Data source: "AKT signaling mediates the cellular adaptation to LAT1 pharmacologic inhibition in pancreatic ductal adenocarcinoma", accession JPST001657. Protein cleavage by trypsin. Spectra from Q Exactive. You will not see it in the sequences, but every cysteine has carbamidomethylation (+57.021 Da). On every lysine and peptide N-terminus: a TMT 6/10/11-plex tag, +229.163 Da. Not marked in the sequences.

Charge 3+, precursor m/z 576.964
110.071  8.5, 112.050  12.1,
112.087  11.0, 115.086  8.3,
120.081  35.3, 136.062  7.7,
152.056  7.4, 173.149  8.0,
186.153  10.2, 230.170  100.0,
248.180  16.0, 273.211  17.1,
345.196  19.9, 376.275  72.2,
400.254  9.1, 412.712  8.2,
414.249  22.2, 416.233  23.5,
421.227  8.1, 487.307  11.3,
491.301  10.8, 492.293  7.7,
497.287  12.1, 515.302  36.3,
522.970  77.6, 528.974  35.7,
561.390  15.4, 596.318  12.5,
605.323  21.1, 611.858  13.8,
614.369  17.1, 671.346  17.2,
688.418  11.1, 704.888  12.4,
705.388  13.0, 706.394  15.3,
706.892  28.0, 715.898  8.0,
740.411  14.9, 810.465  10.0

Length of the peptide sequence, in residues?
The peptide has 11 residues.

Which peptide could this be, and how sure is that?
DAVVGRPS(ph)M(ox)DK
Posterior probability: 99%
Not ruled out: nothing close

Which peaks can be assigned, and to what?
112.087 [imm(R-17)]; 230.170 [tag ion]; 345.196 [b1]; 376.275 [y1]; 414.249 [b6^2]; 416.233 [b2]; 487.307 [a3]; 491.301 [y2]; 497.287 [b3-18]; 515.302 [b3]; 614.369 [b4]; 810.465 [b6-17]

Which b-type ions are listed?
b1, b2, b3, b4 and b6.

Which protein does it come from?
Atlastin-3 (ATL3, Q6DD88), residues 528 to 538.

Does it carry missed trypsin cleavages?
None.

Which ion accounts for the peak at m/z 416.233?
m/z 416.233 = b2; the first 2 residues (DA), charge 1+.